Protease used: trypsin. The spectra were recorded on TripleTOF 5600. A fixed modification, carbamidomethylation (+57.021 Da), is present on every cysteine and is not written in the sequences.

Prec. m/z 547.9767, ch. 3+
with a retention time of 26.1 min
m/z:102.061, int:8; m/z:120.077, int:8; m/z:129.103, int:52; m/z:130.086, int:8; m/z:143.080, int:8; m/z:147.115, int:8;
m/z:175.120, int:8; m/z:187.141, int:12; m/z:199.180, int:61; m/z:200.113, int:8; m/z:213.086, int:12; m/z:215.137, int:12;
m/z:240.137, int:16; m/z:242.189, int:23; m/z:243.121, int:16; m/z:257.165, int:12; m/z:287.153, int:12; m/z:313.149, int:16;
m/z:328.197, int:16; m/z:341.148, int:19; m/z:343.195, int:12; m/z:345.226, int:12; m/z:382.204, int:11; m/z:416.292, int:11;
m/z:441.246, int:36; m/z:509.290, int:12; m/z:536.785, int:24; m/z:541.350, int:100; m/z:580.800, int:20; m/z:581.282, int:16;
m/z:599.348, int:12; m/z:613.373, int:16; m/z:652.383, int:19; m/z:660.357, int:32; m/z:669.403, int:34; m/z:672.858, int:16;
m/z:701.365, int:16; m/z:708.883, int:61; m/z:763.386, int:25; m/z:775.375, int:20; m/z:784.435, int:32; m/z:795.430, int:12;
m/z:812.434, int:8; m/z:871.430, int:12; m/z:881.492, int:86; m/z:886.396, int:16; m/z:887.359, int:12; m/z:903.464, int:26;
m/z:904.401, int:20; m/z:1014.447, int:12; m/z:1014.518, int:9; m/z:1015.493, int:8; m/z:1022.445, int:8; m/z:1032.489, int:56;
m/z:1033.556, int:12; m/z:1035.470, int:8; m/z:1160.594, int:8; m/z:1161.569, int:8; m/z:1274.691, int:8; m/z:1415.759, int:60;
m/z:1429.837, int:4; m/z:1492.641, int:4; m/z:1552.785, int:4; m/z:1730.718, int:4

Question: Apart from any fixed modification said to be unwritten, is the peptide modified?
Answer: No, nothing to report.

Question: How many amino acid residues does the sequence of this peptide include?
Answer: It contains 14 residues.

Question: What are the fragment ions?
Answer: 147.115 = y_1 +K, 416.292 = y_3 +LR, 660.357 = y_5 +DE, 903.464 = y_7 +QD, 1032.489 = y_8 +E, 1160.594 = y_9 +K, 580.800 = y_9 2+, 672.858 = y_11 2+ +AL, 1415.759 = y_12 +A, 129.103 = y_1-H2O, 130.086 = y_1-NH3, 199.180 = a_2

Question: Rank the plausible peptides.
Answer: LIAALKEQDDELRK (prob. 99%)

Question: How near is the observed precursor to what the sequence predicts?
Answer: Calculated m/z 547.9772 implies an error of -0.9 ppm.

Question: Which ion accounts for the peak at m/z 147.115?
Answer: m/z 147.115 = y_1; the last residue (K), charge 1+.

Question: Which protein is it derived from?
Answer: Plakophilin 3a (A0A8C1PQ02), residues 481 to 494; number of other genes with the same peptide: 10.

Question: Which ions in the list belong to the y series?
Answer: y1, y3, y5, y7, y8, y9, y11 and y12.